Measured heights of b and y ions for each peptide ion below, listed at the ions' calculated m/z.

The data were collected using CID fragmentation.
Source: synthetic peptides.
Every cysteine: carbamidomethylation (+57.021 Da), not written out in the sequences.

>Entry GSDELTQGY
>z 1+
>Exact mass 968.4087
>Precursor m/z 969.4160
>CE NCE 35
Peak m/z    norm. int.  label
367.161     11          y3
389.130     4           b4
468.209     38          y4
502.214     22          b5
581.293     14          y5
603.262     39          b6
710.336     4           y6
731.321     100         b7
788.342     71          b8
825.362     4           y7
912.395     1           y8

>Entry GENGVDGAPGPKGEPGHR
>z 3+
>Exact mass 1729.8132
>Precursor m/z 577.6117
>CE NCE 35
Peak m/z    norm. int.  label
175.119     1           y1
185.103     1           y3^2
187.071     3           b2
233.630     1           y4^2
298.151     3           y5^2
301.114     2           b3
312.178     1           y2
326.662     1           y6^2
358.136     3           b4
369.199     4           y3
439.236     4           y8^2
457.204     7           b5
466.252     5           y4
467.746     2           y9^2
516.273     34          y10^2
540.259     2           b12^2
551.791     3           y11^2
568.770     20          b13^2
572.231     2           b6
580.302     3           y12^2
595.295     1           y5
629.253     2           b7
633.291     1           b14^2
637.815     100         y13^2
652.316     2           y6
687.350     14          y14^2
700.290     2           b8
710.329     1           b16^2
715.860     25          y15^2
772.882     28          y16^2
778.858     1           b17^2
780.411     1           y7
797.342     1           b9
837.403     1           y17^2
854.364     1           b10
877.464     1           y8
934.485     1           y9
951.417     1           b11
1031.538    1           y10
1079.512    1           b12
1136.533    1           b13
1362.628    1           b15
1430.714    1           y15

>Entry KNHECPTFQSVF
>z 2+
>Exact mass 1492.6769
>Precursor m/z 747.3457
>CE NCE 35
Peak m/z    norm. int.  label
243.145     1           b2
265.155     1           y2
352.187     1           y3
380.204     1           b3
434.193     1           b7^2
480.245     1           y4
509.247     4           b4
571.756     10          b9^2
615.272     14          b10^2
626.277     2           y10^2
627.314     1           y5
664.806     100         b11^2
669.277     9           b5
683.298     1           y11^2
728.361     1           y6
766.330     1           b6
825.414     7           y7
867.378     3           b7
985.445     4           y8
1014.446    5           b8
1114.487    1           y9
1142.505    5           b9
1229.537    1           b10
1251.546    2           y10
1328.605    1           b11
1365.589    2           y11

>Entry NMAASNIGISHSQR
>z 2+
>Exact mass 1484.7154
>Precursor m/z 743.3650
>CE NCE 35
Peak m/z    norm. int.  label
246.091     8           b2
303.178     3           y2
317.128     14          b3
388.165     6           b4
390.210     13          y3
392.707     1           y7^2
449.249     1           y8^2
475.197     3           b5
506.270     2           y9^2
527.268     20          y4
549.786     6           y10^2
585.305     14          y11^2
589.240     4           b6
592.280     1           b12^2
614.300     71          y5
620.823     36          y12^2
656.309     3           b13^2
686.344     13          y13^2
702.324     28          b7
727.385     14          y6
759.345     2           b8
784.406     100         y7
872.429     8           b9
897.490     24          y8
959.461     3           b10
1011.533    20          y9
1096.520    8           b11
1098.565    38          y10
1169.602    23          y11
1183.552    4           b12
1240.639    14          y12
1311.611    5           b13

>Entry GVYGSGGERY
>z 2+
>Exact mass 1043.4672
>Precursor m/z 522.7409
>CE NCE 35
Peak m/z    norm. int.  label
157.097     2           b2
182.081     3           y1
291.138     1           y5^2
320.160     8           b3
338.182     3           y2
363.164     1           y7^2
377.182     6           b4
432.204     5           b9^2
444.696     100         y8^2
464.214     12          b5
467.225     2           y3
494.230     1           y9^2
578.257     1           b7
581.268     20          y5
668.300     13          y6
707.299     3           b8
725.321     28          y7
863.401     7           b9
888.385     15          y8